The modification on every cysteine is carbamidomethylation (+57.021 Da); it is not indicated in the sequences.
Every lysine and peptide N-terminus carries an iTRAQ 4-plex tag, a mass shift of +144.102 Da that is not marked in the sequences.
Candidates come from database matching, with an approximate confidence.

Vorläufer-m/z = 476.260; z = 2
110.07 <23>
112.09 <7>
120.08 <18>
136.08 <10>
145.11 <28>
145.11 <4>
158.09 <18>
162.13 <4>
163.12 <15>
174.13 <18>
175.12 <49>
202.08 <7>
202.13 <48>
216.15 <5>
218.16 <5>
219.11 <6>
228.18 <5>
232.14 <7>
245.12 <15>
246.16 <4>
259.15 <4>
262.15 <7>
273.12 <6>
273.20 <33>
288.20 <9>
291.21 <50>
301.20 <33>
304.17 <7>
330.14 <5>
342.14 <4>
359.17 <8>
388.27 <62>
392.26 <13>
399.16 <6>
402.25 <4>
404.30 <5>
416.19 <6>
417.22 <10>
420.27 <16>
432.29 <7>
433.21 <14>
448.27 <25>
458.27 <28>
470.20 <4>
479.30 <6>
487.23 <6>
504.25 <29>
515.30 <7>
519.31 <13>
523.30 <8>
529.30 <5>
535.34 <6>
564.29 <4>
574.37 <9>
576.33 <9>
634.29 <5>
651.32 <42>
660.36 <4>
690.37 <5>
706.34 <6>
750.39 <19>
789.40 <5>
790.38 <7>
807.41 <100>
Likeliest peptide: GVFAGNSR [99%]
Bond coverage: 7 of 7; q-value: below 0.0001; From protein: Protoporphyrinogen oxidase (Ppox, P51175); Taxon: Mus musculus
Explained peaks: [(175.12, "y1"), (262.15, "y2"), (433.21, "y4"), (504.25, "y5"), (651.32, "y6"), (750.39, "y7"), (202.13, "b1"), (301.20, "b2"), (448.27, "b3"), (519.31, "b4"), (576.33, "b5"), (690.37, "b6"), (158.09, "y1-NH3"), (245.12, "y2-NH3"), (359.17, "y3-NH3"), (416.19, "y4-NH3"), (487.23, "y5-NH3"), (634.29, "y6-NH3"), (174.13, "a1"), (273.20, "a2"), (420.27, "a3"), (202.08, "internal NS"), (219.11, "internal FA"), (330.14, "internal AGNS"), (112.09, "Imm-R-NH3"), (120.08, "Imm-F"), (145.11, "whole tag")]

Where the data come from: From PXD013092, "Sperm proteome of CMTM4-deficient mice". The specimen is from Mus musculus. Experimental condition: material: sperm; itraq mix: Cmtm4 knockout and wild type. Digestion of the proteins employed trypsin. Mass spectrometer: Q Exactive.